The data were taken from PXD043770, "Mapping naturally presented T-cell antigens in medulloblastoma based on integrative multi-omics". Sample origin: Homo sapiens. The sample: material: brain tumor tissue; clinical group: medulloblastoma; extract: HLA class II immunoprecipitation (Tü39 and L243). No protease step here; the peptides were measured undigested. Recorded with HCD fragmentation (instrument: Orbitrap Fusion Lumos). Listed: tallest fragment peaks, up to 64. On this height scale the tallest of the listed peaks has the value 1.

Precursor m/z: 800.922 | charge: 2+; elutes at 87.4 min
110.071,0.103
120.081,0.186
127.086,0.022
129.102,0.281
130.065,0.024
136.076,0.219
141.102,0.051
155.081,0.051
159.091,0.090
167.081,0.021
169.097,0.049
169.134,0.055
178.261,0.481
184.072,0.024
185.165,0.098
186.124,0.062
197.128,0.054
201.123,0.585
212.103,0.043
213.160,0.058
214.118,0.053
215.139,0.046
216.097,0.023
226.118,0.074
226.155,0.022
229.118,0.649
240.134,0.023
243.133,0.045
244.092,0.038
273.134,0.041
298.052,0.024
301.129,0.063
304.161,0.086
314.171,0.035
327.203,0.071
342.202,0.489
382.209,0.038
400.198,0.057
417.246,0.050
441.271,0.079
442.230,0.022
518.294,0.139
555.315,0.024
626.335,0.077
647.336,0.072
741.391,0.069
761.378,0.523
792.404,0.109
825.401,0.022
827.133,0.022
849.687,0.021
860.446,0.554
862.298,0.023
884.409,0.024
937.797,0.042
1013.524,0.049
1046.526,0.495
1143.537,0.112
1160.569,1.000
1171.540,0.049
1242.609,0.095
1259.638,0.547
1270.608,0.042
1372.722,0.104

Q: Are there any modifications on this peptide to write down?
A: No modifications to list.

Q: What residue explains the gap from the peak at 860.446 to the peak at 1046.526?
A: For a gap of 186.080, the match is tryptophan (W), with residue mass 186.079.

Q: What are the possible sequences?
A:
#1 DIIVNWVNETLRE - confident, 99%

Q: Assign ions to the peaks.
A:
304.16  y2 +RE
417.25  y3 +L
518.29  y4 +T
647.34  y5 +E
761.38  y6 +N
860.45  y7 +V
1046.53  y8 +W
1160.57  y9 +N
1259.64  y10 +V
1372.72  y11 +I
229.12  b2 +DI
342.20  b3 +I
441.27  b4 +V
555.32  b5 +N
741.39  b6 +W
1143.54  y9-NH3
1242.61  y10-NH3
201.12  a2
792.40  precursor-NH3++
185.17  internal IV-CO
186.12  internal VN-CO
197.13  internal TL-H2O
213.16  internal IV
214.12  internal VN
215.14  internal TL
216.10  internal NE-CO
244.09  internal NE
273.13  internal NW-CO
301.13  internal NW
327.20  internal IVN
400.20  internal VNW
159.09  W immonium

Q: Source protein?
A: Plastin-2 (LCP1, P13796), residues 519 to 531.

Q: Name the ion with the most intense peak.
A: At m/z 1160.569: y9, corresponding to the last 9 residues (NWVNETLRE), charge 1+.

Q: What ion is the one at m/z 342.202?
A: m/z 342.202 is labelled b3, which refers to the first 3 residues (DII), charge 1+.